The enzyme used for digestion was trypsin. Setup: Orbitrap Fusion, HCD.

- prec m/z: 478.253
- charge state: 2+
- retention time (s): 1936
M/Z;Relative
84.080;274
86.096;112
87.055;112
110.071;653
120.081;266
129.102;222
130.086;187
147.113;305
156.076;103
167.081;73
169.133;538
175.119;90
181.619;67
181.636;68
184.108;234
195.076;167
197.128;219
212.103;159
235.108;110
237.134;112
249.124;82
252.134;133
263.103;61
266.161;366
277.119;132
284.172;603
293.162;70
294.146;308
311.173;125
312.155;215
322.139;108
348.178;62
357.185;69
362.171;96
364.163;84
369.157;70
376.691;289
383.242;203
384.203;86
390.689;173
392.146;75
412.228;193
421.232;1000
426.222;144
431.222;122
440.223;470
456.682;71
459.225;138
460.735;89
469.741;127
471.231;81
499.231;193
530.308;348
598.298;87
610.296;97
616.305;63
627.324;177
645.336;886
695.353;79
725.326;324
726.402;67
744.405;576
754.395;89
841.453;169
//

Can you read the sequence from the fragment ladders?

Precursor: m/z 478.253; charge: 2+; neutral mass: 954.491 Da.

Beginning at water plus a proton (19.018), read the y ions from the C-terminus:
y1 147.113: +128.095 = K
y2 284.172: +137.059 = H
y3 383.242: +99.070 = V
y4 530.308: +147.066 = F
y5 645.336: +115.028 = D
y6 744.405: +99.069 = V
y7 841.453: +97.048 = P
Interval from the last y ion to the full peptide (MH+): 114.05 = N

b fragments, read from the N-terminus, starting with one proton (1.007):
b2 212.103: +211.096 = possibly N + P (order not shown)
b3 311.173: +99.070 = V

The match is the peptide NPVDFVHK. Its calculated mass is 954.492 Da.

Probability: 99%
Peaks accounted for: 84.080 = immonium K-NH3 | 87.055 = a1 | 110.071 = immonium H | 120.081 = immonium F | 129.102 = y1-H2O | 130.086 = y1-NH3 | 147.113 = y1 | 169.133 = internal-PV-CO | 184.108 = a2 | 195.076 = b2-NH3 | 197.128 = internal-PV | 212.103 = b2 | 235.108 = internal-DF-CO | 237.134 = internal-VH | 263.103 = internal-DF | 266.161 = y2-H2O | 284.172 = y2 | 293.162 = b3-H2O | 294.146 = b3-NH3 | 311.173 = b3 | 312.155 = internal-PVD | 362.171 = internal-VDF | 383.242 = y3 | 384.203 = internal-FVH | 412.228 = y7-H2O++ | 421.232 = y7++ | 459.225 = internal-PVDF | 469.741 = prec-NH3++ | 499.231 = internal-DFVH | 530.308 = y4 | 627.324 = y5-H2O | 645.336 = y5 | 695.353 = internal-PVDFVH | 744.405 = y6 | 841.453 = y7